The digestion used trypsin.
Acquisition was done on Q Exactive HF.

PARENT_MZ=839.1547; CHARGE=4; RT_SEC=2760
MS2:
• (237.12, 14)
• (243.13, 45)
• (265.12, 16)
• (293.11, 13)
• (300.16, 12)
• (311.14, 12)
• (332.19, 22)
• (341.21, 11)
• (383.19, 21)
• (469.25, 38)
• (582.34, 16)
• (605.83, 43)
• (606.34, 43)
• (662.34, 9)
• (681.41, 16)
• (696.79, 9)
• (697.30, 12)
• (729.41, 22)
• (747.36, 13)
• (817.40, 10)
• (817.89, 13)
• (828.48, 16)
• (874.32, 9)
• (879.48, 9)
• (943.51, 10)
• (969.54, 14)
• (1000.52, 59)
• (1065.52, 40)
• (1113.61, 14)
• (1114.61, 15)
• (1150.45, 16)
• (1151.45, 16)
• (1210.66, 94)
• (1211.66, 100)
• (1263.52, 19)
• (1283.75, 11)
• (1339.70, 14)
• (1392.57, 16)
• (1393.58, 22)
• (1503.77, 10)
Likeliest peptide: unknown
Precursor neutral mass: 3352.590 Da